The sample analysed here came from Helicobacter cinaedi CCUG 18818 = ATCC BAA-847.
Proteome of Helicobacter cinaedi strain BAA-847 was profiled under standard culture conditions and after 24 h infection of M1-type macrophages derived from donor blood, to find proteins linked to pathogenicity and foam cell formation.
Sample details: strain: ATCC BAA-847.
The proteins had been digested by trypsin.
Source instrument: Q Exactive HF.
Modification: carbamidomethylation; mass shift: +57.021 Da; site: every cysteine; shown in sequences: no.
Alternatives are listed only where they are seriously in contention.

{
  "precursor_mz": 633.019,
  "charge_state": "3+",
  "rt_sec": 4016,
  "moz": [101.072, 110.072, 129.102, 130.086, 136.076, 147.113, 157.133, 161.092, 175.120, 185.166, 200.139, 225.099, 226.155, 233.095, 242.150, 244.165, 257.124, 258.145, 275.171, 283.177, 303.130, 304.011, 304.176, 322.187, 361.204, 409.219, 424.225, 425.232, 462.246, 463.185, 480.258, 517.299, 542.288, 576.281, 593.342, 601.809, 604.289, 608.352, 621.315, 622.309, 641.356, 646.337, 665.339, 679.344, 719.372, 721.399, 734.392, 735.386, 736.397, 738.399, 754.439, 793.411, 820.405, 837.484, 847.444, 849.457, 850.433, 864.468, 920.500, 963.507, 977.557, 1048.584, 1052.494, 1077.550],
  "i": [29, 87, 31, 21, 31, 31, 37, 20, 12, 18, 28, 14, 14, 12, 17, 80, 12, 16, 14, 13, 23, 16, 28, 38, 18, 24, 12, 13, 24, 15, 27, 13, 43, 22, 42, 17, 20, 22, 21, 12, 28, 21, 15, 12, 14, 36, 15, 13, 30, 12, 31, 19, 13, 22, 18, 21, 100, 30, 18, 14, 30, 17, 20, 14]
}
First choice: AIHSALQQALQQHNLPK
P(correct): 99%
Competing matches: none found
PTMs: none
Molecular formula: C83H137N27O24
Cleavages seen: 11 of 16
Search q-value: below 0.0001
Precursor neutral mass: 1896.035 Da
Interpreted peaks: 147.113 [y1 +K] | 244.165 [y2 +P] | 608.352 [y5 +HNL] | 864.468 [y7 +QQ] | 977.557 [y8 +L] | 1048.584 [y9 +A] | 322.187 [b3 +AIH] | 409.219 [b4 +S] | 480.258 [b5 +A] | 593.342 [b6 +L] | 721.399 [b7 +Q] | 361.204 [b7++] | 849.457 [b8 +Q] | 425.232 [b8++] | 920.500 [b9 +A] | 129.102 [y1-H2O] | 130.086 [y1-NH3] | 226.155 [y2-H2O] | 847.444 [y7-NH3] | 424.225 [y7-NH3++] | 304.176 [b3-H2O] | 462.246 [b5-H2O] | 157.133 [a2] | 225.099 [internal-HS] | 242.150 [internal-LQ] | 257.124 [internal-QQ] | 101.072 [immonium Q] | 110.072 [immonium H]